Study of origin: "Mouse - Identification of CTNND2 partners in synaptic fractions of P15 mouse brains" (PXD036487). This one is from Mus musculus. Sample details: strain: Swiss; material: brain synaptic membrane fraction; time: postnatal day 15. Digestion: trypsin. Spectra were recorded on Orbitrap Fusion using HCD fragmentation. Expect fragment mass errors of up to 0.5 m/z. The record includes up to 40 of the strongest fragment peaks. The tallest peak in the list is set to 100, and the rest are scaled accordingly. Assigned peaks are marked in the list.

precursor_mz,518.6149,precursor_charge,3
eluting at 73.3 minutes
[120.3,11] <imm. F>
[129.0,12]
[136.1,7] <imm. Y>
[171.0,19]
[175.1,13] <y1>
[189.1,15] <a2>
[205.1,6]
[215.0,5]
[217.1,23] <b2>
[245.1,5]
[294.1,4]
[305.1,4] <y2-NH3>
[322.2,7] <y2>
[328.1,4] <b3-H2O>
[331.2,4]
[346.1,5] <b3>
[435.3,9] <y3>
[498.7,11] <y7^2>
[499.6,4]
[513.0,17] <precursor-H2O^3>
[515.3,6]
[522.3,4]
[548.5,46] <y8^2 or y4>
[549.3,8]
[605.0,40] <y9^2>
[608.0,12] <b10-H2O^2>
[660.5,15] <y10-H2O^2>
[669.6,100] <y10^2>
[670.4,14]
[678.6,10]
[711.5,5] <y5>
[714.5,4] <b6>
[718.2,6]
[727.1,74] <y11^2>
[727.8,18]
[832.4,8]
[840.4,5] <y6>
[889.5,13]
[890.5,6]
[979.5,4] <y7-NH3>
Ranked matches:
1. TDELVREYLLFR [99%]
Elemental formula: C71H112N18O21
Precursor error: -1.3 ppm
Explained intensity: 74%
Cleavages seen: 9 of 11
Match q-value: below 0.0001
Taxon: Mus musculus
Observed mass: 1552.823 Da
Order taken from the database: L4-V5, Y8-L9